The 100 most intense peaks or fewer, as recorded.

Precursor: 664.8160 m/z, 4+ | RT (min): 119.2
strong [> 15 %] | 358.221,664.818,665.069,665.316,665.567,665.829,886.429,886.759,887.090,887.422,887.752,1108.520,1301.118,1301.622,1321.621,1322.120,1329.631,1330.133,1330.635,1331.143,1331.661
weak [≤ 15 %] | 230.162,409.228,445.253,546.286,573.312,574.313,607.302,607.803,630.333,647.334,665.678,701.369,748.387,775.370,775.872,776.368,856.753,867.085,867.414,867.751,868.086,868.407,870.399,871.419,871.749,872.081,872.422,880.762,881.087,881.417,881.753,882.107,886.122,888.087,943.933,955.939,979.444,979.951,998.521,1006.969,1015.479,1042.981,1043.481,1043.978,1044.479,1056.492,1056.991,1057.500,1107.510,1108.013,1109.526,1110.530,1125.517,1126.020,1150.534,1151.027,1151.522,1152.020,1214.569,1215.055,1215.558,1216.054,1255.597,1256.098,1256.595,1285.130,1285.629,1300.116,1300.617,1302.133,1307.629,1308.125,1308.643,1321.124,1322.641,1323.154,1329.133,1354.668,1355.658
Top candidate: MLFHTTSLC[Carbamidomethyl]FVC[Carbamidomethyl]SHFAAGQSQVK
Match probability: 99%
Runners-up: none
Precursor mass error: -1.8 ppm
From protein: Synaptojanin-1 (Synj1, Q8CHC4)
Location: 676-698
Stretches of unproven order: M1-F3, S7-C9, C12-A16, V22-K23
Fragment matches: 230.162 z2, 358.221 z3, 409.228 c3, 445.253 z4, 546.286 c4, 573.312 z5, 574.313 z5 M+1, 630.333 z6, 647.334 c5, 664.818 parent(4+), 665.069 parent(4+) M+1, 665.316 parent(4+) M+2, 665.567 parent(4+) M+3, 701.369 z7, 748.387 c6, 775.370 z14(2+), 775.872 z14(2+) M+1, 776.368 z14(2+) M+2, 1042.981 c18(2+), 1043.481 c18(2+) M+1, 1043.978 c18(2+) M+2, 1044.479 c18(2+) M+3, 1056.492 z19(2+), 1056.991 z19(2+) M+1, 1057.500 z19(2+) M+2, 1108.520 c9, 1109.526 c9 M+1, 1110.530 c9 M+2, 1150.534 c20(2+), 1151.027 c20(2+) M+1, 1151.522 c20(2+) M+2, 1152.020 c20(2+) M+3, 1214.569 c21(2+), 1255.597 c10, 1256.595 c10 M+1, 1354.668 c11

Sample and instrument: The biological source of the sample is Mus musculus. Cross-linking mass spectrometry with the MS-cleavable cross-linker DSSO was used to map protein-protein interactions and complex architecture in synaptosome and microsome fractions from mouse hippocampus and cerebellum. Each preparation was fractionated by strong cation exchange and the later, higher-charged fractions were analysed by LC-MS. Recorded for this sample: run type: fraction series; strain: C57BL/6; material: hippocampus; extract: synaptosome fraction; treatment: DSSO cross-linking; fraction: SCX fraction 18. The digestion used trypsin. Instrument: LTQ Orbitrap Elite; fragmentation: ETD.